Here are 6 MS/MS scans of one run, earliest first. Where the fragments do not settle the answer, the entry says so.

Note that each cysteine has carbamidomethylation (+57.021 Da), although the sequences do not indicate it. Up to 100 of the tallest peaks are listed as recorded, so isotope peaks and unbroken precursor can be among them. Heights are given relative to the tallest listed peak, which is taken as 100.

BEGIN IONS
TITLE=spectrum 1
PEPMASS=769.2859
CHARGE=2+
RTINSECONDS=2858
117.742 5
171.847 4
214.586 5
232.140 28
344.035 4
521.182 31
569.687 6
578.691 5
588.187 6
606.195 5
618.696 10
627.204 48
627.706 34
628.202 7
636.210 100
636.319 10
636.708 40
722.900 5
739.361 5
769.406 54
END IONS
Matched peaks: none made
Candidate: not identified

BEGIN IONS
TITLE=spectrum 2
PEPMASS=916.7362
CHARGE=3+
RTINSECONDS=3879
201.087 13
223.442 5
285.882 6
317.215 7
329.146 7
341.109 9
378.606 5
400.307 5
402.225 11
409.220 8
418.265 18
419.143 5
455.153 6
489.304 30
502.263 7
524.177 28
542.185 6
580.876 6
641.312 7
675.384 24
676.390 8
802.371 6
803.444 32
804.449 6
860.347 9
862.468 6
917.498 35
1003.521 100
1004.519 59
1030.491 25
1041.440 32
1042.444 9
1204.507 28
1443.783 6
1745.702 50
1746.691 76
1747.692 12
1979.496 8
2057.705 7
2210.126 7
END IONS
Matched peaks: none made
Candidate: unidentified

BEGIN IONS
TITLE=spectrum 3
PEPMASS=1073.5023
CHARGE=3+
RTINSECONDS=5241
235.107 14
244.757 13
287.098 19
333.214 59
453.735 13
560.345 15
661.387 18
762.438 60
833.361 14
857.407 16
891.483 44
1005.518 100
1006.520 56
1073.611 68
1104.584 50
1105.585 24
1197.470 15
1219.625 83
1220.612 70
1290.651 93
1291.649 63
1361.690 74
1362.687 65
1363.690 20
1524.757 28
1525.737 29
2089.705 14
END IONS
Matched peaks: none made
Candidate: unidentified

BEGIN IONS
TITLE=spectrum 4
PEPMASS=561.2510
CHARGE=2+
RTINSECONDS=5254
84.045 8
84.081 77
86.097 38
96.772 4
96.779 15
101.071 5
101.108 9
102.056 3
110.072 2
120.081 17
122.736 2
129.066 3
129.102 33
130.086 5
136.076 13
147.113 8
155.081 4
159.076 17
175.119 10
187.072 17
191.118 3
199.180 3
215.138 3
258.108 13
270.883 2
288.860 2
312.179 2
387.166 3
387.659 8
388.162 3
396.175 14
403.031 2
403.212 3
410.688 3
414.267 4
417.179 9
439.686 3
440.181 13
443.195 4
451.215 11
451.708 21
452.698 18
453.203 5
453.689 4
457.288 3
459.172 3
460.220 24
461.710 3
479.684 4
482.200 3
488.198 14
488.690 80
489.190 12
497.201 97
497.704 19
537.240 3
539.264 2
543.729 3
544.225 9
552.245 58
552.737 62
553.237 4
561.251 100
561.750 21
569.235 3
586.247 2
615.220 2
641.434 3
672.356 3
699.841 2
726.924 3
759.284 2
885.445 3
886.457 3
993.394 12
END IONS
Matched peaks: none made
Candidate: unassigned

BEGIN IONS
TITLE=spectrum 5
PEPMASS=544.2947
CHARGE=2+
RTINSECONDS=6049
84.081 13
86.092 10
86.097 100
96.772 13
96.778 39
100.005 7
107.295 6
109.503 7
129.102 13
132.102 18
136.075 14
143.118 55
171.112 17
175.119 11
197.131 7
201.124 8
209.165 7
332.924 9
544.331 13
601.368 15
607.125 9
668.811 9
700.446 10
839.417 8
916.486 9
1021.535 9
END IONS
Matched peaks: none made
Candidate: unknown

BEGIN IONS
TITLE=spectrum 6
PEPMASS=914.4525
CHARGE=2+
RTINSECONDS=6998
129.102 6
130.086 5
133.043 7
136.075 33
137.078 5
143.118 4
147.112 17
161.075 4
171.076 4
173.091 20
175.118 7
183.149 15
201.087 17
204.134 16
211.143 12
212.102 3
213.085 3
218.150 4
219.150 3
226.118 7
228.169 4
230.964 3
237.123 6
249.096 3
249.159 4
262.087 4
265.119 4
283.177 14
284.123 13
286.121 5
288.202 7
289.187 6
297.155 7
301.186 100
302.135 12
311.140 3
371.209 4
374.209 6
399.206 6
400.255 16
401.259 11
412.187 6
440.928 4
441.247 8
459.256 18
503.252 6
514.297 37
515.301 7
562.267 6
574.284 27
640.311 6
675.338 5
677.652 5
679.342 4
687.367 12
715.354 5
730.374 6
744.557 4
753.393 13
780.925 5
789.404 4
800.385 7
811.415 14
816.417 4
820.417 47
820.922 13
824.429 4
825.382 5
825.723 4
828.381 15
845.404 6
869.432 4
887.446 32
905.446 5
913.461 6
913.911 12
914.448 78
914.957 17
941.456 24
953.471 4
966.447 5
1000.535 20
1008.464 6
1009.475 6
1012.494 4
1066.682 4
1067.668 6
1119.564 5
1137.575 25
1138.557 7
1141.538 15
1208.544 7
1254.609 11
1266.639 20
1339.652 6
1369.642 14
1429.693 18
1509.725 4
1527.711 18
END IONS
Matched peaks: none made
Candidate: no peptide assigned

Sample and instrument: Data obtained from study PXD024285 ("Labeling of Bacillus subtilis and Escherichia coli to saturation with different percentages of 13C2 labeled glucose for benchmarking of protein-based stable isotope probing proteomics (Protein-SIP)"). Species in the dataset: Escherichia coli and Bacillus subtilis subsp. subtilis 6051-HGW. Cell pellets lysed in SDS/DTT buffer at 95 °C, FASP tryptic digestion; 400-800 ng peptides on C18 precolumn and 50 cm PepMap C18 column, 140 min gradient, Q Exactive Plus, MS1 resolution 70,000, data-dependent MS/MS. The sample: strain: K12; material: cells; medium: M9 minimal medium with glucose; treatment: glucose-2-13C labeling; dose: 0% 13C2 glucose (natural abundance). Protein digestion was performed with trypsin. The mass spectrometer used was Q Exactive Plus, with HCD as the fragmentation method.